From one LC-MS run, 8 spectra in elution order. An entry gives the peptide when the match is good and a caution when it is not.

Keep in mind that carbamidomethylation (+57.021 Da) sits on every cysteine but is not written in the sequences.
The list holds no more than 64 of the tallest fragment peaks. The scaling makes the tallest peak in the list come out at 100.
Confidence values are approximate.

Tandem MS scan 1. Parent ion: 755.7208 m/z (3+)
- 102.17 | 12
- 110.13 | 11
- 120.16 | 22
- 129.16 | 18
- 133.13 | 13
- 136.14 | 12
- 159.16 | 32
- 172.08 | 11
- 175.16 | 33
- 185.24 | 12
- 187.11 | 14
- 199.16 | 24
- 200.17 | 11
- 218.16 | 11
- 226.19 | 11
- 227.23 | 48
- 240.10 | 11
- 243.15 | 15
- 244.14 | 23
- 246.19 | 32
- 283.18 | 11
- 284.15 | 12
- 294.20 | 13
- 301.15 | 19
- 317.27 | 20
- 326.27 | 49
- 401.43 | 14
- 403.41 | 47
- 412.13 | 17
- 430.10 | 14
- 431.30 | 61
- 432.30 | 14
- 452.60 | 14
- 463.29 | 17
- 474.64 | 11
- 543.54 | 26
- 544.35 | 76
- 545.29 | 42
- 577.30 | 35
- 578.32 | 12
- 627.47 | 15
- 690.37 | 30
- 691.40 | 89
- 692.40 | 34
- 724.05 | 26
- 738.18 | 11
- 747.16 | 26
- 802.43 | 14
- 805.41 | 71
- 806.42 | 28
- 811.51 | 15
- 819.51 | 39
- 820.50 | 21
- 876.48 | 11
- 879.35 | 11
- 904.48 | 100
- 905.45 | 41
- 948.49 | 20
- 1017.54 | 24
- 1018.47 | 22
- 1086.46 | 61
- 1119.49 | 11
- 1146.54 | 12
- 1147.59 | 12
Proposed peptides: no reliable match

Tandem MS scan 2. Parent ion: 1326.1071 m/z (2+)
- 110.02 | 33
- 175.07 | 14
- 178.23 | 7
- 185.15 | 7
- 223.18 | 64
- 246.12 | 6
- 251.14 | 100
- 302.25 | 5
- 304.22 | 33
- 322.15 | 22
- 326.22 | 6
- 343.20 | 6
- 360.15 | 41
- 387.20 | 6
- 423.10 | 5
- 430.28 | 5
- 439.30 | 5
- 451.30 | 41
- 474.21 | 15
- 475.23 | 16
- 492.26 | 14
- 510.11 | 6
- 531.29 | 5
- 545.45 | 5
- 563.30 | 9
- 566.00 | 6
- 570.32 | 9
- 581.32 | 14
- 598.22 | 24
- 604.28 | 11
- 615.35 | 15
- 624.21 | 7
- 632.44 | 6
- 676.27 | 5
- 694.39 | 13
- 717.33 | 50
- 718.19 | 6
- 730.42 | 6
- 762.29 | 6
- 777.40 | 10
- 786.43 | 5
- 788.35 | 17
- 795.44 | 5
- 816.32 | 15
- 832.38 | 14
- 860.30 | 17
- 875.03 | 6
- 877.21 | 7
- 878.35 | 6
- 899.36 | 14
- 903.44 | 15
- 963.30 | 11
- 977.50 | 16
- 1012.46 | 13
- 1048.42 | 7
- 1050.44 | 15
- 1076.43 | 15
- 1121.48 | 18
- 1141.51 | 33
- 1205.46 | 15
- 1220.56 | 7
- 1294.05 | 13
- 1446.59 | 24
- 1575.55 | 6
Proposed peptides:
  HLAEFWM[+15.9949]LEPEMAFADLEDNAR (moderate, 65%)
  HLAEFWMLEPEM[+15.9949]AFADLEDNAR (very low, 20%)
Ions assigned, assuming the first:
- 110.02 | 33 (unassigned)
- 175.07 | 14 (y1)
- 178.23 | 7 (unassigned)
- 185.15 | 7 (unassigned)
- 223.18 | 64 (a2)
- 246.12 | 6 (y2)
- 251.14 | 100 (b2)
- 302.25 | 5 (unassigned)
- 304.22 | 33 (b3-H2O)
- 322.15 | 22 (b3)
- 326.22 | 6 (unassigned)
- 343.20 | 6 (y3-NH3)
- 360.15 | 41 (y3)
- 387.20 | 6 (unassigned)
- 423.10 | 5 (a4)
- 430.28 | 5 (unassigned)
- 439.30 | 5 (unassigned)
- 451.30 | 41 (b4)
- 474.21 | 15 (unassigned)
- 475.23 | 16 (y4)
- 492.26 | 14 (unassigned)
- 510.11 | 6 (unassigned)
- 531.29 | 5 (unassigned)
- 545.45 | 5 (unassigned)
- 563.30 | 9 (unassigned)
- 566.00 | 6 (unassigned)
- 570.32 | 9 (a5)
- 581.32 | 14 (unassigned)
- 598.22 | 24 (b5)
- 604.28 | 11 (y5)
- 615.35 | 15 (unassigned)
- 624.21 | 7 (unassigned)
- 632.44 | 6 (unassigned)
- 676.27 | 5 (unassigned)
- 694.39 | 13 (unassigned)
- 717.33 | 50 (y6)
- 718.19 | 6 (y6 iso1)
- 730.42 | 6 (unassigned)
- 762.29 | 6 (unassigned)
- 777.40 | 10 (unassigned)
- 786.43 | 5 (unassigned)
- 788.35 | 17 (unassigned)
- 795.44 | 5 (y14-H2O(2+))
- 816.32 | 15 (unassigned)
- 832.38 | 14 (y7)
- 860.30 | 17 (unassigned)
- 875.03 | 6 (b14(2+))
- 877.21 | 7 (unassigned)
- 878.35 | 6 (unassigned)
- 899.36 | 14 (unassigned)
- 903.44 | 15 (y8)
- 963.30 | 11 (unassigned)
- 977.50 | 16 (unassigned)
- 1012.46 | 13 (unassigned)
- 1048.42 | 7 (unassigned)
- 1050.44 | 15 (y9)
- 1076.43 | 15 (unassigned)
- 1121.48 | 18 (y10)
- 1141.51 | 33 (unassigned)
- 1205.46 | 15 (unassigned)
- 1220.56 | 7 (unassigned)
- 1294.05 | 13 (unassigned)
- 1446.59 | 24 (unassigned)
- 1575.55 | 6 (unassigned)

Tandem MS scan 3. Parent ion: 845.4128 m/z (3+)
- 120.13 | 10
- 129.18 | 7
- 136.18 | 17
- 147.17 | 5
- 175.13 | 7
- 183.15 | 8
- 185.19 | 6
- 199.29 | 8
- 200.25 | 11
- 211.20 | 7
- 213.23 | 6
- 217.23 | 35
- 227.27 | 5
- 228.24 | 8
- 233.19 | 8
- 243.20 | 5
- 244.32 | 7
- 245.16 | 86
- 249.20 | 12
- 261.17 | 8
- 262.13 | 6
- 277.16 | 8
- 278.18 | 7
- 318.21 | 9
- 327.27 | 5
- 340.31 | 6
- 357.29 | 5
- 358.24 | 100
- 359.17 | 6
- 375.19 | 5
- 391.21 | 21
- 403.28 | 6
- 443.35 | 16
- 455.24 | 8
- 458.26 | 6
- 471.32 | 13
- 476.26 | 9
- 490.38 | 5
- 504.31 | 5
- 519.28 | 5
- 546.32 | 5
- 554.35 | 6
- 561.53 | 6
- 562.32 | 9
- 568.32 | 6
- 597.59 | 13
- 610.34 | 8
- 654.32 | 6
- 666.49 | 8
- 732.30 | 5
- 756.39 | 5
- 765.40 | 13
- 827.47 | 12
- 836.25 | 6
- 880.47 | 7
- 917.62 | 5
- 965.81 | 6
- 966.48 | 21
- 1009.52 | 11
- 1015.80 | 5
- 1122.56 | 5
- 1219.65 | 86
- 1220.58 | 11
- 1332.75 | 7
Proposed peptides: no reliable match

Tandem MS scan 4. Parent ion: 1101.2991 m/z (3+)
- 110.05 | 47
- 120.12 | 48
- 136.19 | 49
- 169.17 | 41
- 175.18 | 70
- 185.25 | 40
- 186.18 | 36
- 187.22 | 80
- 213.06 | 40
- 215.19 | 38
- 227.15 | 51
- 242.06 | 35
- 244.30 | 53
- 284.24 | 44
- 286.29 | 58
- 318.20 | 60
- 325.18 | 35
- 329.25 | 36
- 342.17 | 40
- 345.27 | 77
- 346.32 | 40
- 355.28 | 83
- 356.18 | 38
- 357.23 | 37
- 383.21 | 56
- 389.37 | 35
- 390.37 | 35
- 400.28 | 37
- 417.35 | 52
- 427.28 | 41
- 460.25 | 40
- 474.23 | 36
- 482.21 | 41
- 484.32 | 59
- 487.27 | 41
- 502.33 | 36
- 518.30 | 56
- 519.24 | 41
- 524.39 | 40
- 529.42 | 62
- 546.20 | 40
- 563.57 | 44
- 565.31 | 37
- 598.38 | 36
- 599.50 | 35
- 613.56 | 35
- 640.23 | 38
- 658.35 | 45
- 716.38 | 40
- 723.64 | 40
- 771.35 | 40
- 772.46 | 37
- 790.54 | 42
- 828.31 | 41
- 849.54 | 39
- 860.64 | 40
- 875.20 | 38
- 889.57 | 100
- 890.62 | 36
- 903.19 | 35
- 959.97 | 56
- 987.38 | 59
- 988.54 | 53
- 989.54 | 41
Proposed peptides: not identified

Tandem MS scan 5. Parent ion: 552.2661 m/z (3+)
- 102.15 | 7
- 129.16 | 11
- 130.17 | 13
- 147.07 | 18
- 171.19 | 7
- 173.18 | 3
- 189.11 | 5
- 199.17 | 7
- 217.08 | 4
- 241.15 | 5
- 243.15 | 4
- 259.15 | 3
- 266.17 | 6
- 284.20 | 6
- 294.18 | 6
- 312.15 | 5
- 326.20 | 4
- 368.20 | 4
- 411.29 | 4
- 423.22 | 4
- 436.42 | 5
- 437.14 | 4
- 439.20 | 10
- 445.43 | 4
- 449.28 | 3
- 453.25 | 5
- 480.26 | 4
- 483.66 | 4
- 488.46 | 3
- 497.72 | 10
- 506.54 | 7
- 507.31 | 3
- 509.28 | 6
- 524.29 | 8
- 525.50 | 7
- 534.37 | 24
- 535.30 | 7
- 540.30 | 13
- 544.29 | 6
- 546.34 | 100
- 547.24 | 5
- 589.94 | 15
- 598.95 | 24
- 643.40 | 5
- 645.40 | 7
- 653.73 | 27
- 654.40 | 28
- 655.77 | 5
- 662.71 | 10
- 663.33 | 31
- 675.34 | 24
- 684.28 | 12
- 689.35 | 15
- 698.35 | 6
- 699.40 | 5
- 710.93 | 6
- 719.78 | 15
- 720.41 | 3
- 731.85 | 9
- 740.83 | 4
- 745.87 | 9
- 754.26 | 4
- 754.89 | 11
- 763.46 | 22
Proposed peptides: none found

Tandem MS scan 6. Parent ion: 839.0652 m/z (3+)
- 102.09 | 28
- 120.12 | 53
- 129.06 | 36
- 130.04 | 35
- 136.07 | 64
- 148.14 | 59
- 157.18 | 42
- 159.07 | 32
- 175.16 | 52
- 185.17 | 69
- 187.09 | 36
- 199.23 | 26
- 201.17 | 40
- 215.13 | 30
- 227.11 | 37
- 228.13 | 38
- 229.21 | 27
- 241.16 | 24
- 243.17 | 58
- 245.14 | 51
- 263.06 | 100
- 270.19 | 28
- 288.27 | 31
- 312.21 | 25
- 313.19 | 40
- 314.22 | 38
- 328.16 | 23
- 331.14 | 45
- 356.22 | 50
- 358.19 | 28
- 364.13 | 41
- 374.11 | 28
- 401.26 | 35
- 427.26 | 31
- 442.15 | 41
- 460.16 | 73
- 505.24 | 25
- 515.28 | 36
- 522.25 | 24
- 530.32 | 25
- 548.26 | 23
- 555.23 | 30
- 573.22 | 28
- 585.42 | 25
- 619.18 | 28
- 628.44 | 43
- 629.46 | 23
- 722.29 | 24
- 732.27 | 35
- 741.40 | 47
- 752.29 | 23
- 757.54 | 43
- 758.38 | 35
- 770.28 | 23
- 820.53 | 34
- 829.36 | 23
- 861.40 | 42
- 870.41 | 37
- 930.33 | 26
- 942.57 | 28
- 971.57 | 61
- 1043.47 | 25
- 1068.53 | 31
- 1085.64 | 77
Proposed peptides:
  DTAGNPAFLTRLNAMHADEPSMR (low, 45%)
Ions assigned:
- 102.09 | 28 (unassigned)
- 120.12 | 53 (immonium F)
- 129.06 | 36 (unassigned)
- 130.04 | 35 (unassigned)
- 136.07 | 64 (unassigned)
- 148.14 | 59 (unassigned)
- 157.18 | 42 (y1-H2O)
- 159.07 | 32 (unassigned)
- 175.16 | 52 (y1)
- 185.17 | 69 (unassigned)
- 187.09 | 36 (unassigned)
- 199.23 | 26 (unassigned)
- 201.17 | 40 (unassigned)
- 215.13 | 30 (unassigned)
- 227.11 | 37 (unassigned)
- 228.13 | 38 (unassigned)
- 229.21 | 27 (unassigned)
- 241.16 | 24 (unassigned)
- 243.17 | 58 (unassigned)
- 245.14 | 51 (unassigned)
- 263.06 | 100 (unassigned)
- 270.19 | 28 (b3-H2O)
- 288.27 | 31 (b3 or y2-H2O)
- 312.21 | 25 (unassigned)
- 313.19 | 40 (unassigned)
- 314.22 | 38 (unassigned)
- 328.16 | 23 (unassigned)
- 331.14 | 45 (unassigned)
- 356.22 | 50 (unassigned)
- 358.19 | 28 (unassigned)
- 364.13 | 41 (unassigned)
- 374.11 | 28 (unassigned)
- 401.26 | 35 (unassigned)
- 427.26 | 31 (unassigned)
- 442.15 | 41 (unassigned)
- 460.16 | 73 (unassigned)
- 505.24 | 25 (unassigned)
- 515.28 | 36 (unassigned)
- 522.25 | 24 (unassigned)
- 530.32 | 25 (unassigned)
- 548.26 | 23 (unassigned)
- 555.23 | 30 (unassigned)
- 573.22 | 28 (b11(2+) or y10(2+))
- 585.42 | 25 (unassigned)
- 619.18 | 28 (y5)
- 628.44 | 43 (unassigned)
- 629.46 | 23 (unassigned)
- 722.29 | 24 (b14(2+))
- 732.27 | 35 (unassigned)
- 741.40 | 47 (unassigned)
- 752.29 | 23 (unassigned)
- 757.54 | 43 (unassigned)
- 758.38 | 35 (unassigned)
- 770.28 | 23 (unassigned)
- 820.53 | 34 (unassigned)
- 829.36 | 23 (unassigned)
- 861.40 | 42 (unassigned)
- 870.41 | 37 (unassigned)
- 930.33 | 26 (unassigned)
- 942.57 | 28 (y8)
- 971.57 | 61 (unassigned)
- 1043.47 | 25 (unassigned)
- 1068.53 | 31 (unassigned)
- 1085.64 | 77 (unassigned)

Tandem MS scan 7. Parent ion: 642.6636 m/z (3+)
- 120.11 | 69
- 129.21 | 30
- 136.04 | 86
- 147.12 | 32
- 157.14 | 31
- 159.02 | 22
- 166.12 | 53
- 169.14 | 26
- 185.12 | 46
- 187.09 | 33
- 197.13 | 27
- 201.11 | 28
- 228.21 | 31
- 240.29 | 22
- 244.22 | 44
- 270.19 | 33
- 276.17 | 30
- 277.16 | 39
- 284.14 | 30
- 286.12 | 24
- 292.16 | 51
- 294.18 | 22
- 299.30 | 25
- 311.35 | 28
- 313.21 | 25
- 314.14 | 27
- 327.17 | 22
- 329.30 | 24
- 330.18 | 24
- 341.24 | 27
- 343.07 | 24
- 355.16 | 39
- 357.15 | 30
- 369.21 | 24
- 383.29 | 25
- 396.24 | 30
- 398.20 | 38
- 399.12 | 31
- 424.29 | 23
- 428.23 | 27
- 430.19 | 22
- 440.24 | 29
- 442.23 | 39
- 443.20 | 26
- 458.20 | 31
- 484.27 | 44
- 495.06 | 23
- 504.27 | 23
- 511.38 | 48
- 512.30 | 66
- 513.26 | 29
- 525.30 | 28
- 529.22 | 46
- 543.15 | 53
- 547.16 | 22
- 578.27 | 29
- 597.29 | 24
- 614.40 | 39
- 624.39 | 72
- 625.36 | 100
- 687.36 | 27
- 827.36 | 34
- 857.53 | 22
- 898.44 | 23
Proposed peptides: not identified

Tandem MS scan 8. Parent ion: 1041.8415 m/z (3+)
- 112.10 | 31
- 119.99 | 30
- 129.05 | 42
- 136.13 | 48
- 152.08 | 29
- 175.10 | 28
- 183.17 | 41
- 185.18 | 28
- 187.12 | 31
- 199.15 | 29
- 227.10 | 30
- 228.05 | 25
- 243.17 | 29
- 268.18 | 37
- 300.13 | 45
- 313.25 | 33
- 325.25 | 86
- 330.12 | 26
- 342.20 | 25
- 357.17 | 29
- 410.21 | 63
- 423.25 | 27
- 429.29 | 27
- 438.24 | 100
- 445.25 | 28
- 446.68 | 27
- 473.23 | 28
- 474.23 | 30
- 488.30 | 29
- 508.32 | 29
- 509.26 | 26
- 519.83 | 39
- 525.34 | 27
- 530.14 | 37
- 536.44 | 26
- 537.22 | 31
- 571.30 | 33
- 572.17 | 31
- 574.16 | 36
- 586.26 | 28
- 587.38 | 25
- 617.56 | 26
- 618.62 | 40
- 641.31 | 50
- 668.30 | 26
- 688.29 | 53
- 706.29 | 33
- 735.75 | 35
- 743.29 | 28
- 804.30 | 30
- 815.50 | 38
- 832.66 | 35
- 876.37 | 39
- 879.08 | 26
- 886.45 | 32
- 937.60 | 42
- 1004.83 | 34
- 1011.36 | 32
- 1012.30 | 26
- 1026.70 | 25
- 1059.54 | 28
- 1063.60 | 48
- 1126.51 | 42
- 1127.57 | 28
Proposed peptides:
  QAALQGNATGQMNLADMYWGGRGTTKNLR (low, 45%)
Ions assigned:
- 112.10 | 31 (unassigned)
- 119.99 | 30 (unassigned)
- 129.05 | 42 (unassigned)
- 136.13 | 48 (immonium Y)
- 152.08 | 29 (unassigned)
- 175.10 | 28 (y1)
- 183.17 | 41 (unassigned)
- 185.18 | 28 (unassigned)
- 187.12 | 31 (unassigned)
- 199.15 | 29 (unassigned)
- 227.10 | 30 (unassigned)
- 228.05 | 25 (unassigned)
- 243.17 | 29 (a3)
- 268.18 | 37 (unassigned)
- 300.13 | 45 (unassigned)
- 313.25 | 33 (unassigned)
- 325.25 | 86 (unassigned)
- 330.12 | 26 (unassigned)
- 342.20 | 25 (unassigned)
- 357.17 | 29 (unassigned)
- 410.21 | 63 (unassigned)
- 423.25 | 27 (unassigned)
- 429.29 | 27 (unassigned)
- 438.24 | 100 (unassigned)
- 445.25 | 28 (unassigned)
- 446.68 | 27 (unassigned)
- 473.23 | 28 (y8(2+))
- 474.23 | 30 (unassigned)
- 488.30 | 29 (unassigned)
- 508.32 | 29 (unassigned)
- 509.26 | 26 (unassigned)
- 519.83 | 39 (unassigned)
- 525.34 | 27 (unassigned)
- 530.14 | 37 (unassigned)
- 536.44 | 26 (unassigned)
- 537.22 | 31 (unassigned)
- 571.30 | 33 (unassigned)
- 572.17 | 31 (unassigned)
- 574.16 | 36 (unassigned)
- 586.26 | 28 (unassigned)
- 587.38 | 25 (unassigned)
- 617.56 | 26 (unassigned)
- 618.62 | 40 (unassigned)
- 641.31 | 50 (unassigned)
- 668.30 | 26 (unassigned)
- 688.29 | 53 (unassigned)
- 706.29 | 33 (unassigned)
- 735.75 | 35 (b15(2+))
- 743.29 | 28 (unassigned)
- 804.30 | 30 (unassigned)
- 815.50 | 38 (unassigned)
- 832.66 | 35 (unassigned)
- 876.37 | 39 (unassigned)
- 879.08 | 26 (unassigned)
- 886.45 | 32 (unassigned)
- 937.60 | 42 (unassigned)
- 1004.83 | 34 (unassigned)
- 1011.36 | 32 (unassigned)
- 1012.30 | 26 (unassigned)
- 1026.70 | 25 (unassigned)
- 1059.54 | 28 (y10)
- 1063.60 | 48 (unassigned)
- 1126.51 | 42 (unassigned)
- 1127.57 | 28 (unassigned)

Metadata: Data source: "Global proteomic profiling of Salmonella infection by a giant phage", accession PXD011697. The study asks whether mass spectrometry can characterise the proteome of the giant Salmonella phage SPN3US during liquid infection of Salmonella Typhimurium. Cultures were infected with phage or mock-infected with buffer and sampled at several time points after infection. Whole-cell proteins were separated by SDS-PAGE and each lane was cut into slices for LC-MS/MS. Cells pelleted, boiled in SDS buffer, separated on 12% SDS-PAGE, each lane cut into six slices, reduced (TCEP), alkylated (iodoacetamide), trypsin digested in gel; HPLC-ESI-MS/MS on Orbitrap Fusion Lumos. Sample details: organism: Salmonella enterica serovar Typhimurium; material: cells; medium: M9CA medium with glucose. The proteins underwent trypsin digestion. MS used: Orbitrap Fusion Lumos. Expect fragment mass errors of up to 0.5 m/z.